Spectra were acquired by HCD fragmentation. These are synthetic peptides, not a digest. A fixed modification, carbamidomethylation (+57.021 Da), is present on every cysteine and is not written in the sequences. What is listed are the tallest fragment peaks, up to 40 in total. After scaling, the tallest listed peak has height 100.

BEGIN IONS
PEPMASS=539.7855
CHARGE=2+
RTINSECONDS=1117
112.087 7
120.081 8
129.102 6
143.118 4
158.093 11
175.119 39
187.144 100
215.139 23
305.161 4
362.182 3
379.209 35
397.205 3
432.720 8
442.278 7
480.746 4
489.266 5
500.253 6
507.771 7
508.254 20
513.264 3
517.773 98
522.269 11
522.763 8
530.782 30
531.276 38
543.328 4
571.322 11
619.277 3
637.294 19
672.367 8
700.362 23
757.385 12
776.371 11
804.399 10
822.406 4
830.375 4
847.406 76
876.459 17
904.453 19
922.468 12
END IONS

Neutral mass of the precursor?
The expression (m/z − 1.00728) × 2 evaluates to 1077.556 Da.

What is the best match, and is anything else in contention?
TIAREEGFR
Match confidence: 99%
Close rivals: none close

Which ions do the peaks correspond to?
112.087: immonium R-17, 120.081: immonium F, 158.093: y1-17, 175.119: y1, 187.144: a2, 215.139: b2, 305.161: y2-17, 362.182: y3-17, 379.209: y3, 397.205: y6^2, 432.720: y7^2, 442.278: b4, 480.746: y8-17^2, 489.266: y8^2, 508.254: y4, 530.782: precursor-18^2, 531.276: precursor-17^2, 543.328: a5, 571.322: b5, 637.294: y5, 672.367: a6, 700.362: b6, 757.385: b7, 776.371: y6-17, 847.406: y7-17, 876.459: a8, 904.453: b8

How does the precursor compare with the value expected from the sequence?
Calculated m/z 539.7856 implies an error of -0.2 ppm.

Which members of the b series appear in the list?
b2, b4, b5, b6, b7 and b8.

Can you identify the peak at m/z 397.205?
Ion: y6^2. m/z: 397.205. Corresponds to the last 6 residues (REEGFR), charge 2+.